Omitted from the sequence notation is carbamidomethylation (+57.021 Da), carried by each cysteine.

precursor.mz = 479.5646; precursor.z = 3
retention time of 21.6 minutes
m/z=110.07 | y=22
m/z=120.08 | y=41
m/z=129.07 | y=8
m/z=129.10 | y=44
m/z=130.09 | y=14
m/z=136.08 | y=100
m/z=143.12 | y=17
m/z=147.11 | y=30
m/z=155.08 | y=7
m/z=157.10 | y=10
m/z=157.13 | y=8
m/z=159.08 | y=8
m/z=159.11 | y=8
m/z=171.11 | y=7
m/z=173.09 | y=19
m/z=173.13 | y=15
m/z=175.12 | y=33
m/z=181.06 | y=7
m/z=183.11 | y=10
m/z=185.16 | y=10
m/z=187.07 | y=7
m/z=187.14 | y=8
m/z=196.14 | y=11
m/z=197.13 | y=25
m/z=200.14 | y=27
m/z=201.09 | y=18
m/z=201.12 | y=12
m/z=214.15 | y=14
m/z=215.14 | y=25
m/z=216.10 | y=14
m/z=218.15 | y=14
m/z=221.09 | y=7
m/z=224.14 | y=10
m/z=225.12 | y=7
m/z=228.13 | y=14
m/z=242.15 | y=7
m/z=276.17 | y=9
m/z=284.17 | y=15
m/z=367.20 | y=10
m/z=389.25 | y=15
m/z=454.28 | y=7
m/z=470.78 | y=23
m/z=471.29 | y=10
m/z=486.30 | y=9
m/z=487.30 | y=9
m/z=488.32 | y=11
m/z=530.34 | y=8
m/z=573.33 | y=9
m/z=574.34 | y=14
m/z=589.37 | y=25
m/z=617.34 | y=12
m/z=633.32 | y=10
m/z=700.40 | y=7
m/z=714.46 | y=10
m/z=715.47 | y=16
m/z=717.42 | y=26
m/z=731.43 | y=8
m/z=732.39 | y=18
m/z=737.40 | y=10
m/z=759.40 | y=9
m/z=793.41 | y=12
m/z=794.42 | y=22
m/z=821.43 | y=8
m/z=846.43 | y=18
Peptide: SQAEAEGFYAVHK
Certainty: high, 90%
Monoisotopic mass: 1435.6732 Da
Share of listed intensity explained: 30%
Bond coverage: 5 of 12
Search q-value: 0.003
Observed mass: 1435.672 Da
Residues the ladder does not order: S1-Q2, A3-E6, G7-F8, Y9-V11
Peak assignments:
136.08: imm(Y)
129.10: y1-H2O
120.08: imm(F)
147.11: y1
110.07: imm(H)
284.17: y2
216.10: b2
130.09: y1-NH3
617.34: y5
821.43: y7

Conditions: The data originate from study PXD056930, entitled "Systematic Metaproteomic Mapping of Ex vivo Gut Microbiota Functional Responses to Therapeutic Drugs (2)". The protein sample was treated with trypsin for digestion. Spectra from Orbitrap Exploris 480, fragmentation method HCD.